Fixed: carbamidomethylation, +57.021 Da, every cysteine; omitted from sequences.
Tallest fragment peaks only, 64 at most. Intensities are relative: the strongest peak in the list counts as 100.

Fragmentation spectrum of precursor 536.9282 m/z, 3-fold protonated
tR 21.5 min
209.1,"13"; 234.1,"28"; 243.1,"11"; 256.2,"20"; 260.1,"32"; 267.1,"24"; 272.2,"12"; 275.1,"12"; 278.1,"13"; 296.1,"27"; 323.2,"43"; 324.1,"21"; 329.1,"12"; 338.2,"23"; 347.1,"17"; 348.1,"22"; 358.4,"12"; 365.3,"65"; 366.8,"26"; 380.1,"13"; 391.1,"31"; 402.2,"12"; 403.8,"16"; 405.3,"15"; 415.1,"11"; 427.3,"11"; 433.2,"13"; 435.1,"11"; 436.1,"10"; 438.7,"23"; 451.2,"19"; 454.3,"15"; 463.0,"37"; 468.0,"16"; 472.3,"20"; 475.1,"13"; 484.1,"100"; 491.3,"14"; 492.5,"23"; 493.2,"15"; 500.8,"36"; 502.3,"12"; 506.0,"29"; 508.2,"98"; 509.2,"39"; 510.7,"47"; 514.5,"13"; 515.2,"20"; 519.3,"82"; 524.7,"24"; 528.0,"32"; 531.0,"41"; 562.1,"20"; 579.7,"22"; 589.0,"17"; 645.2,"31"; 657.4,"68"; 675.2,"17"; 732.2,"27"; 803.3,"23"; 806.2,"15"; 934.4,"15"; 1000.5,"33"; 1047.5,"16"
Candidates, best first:
* GTHHELMASHGLYR (confident)
Mods: none; Elemental formula: C69H105N23O20S; Error: +0.0 ppm; Bonds covered: 10 of 13; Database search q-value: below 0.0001; From protein: Multidrug resistance ABC transporter ATP-binding/permease protein BmrA (bmrA, O06967); Location: 558-571; Protein's organism: Bacillus subtilis; Precursor neutral mass: 1607.763 Da; Order taken from the database: G1-T2, L12-R14
Annotation:
y12^3 484.1
y4 508.2
y11^2 657.4
y5^2 323.2
precursor-H2O^3 531.0
y4 isotope 509.2
y5 645.2
y6 732.2
b3 296.1
y6^2 366.8
y9^2 524.7
y2 or b6^2 338.2
y7 803.3
b11^2 or y10-H2O^2 579.7
b5 562.1
y3 451.2
y10^2 589.0
b6 675.2
y9 1047.5
b7^2 403.8
y8^2 468.0
b7 806.2
y8 934.4
b3-H2O 278.1
b4 or y3-H2O 433.2
y7^2 402.2
b4-H2O 415.1

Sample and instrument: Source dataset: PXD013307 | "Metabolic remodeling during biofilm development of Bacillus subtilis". Organism of origin: Bacillus subtilis subsp. subtilis NCIB 3610 = ATCC 6051 = DSM 10. Experimental condition: strain: NCIB 3610; material: pellicle biofilm cells; time: 32 h. The proteins were cleaved with trypsin. Frag. method: HCD. MS2 resolution: low (0.5 m/z tolerance).